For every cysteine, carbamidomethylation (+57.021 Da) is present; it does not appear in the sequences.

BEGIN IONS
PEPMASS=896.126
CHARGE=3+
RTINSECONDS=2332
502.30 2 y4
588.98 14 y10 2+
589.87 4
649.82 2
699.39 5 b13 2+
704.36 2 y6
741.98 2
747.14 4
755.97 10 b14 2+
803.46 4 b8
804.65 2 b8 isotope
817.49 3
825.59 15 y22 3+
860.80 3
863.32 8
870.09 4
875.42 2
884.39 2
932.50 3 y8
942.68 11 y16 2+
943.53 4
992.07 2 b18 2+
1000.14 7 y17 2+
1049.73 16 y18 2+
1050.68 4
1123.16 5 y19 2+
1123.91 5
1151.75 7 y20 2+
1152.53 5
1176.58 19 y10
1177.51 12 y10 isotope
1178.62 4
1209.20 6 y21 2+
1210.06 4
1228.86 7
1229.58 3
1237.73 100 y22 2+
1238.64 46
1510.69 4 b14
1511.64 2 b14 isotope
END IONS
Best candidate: VIGN[Deamidated]GFVDIHTQDIPFDISDLEIK [0.95]
Modifications: deamidation on N4
Chemical formula: C122H188N28O40
Theoretical neutral mass: 2685.3538 Da
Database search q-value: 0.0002
Protein match: DNA-directed RNA polymerase subunit beta (rpoB, A0AAC9W5P9)
Protein's organism: Eubacterium limosum
Order taken from the database: V1-I2, I9-D13, P15-F16, D17-I18, S19-D20, L21-K24

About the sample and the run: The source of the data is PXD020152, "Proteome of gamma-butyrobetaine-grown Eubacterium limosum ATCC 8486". Source organism: Eubacterium limosum. Digestion: trypsin. For these measurements the instrument was Orbitrap Fusion. Fragment masses are of low resolution, good to about 0.5 m/z.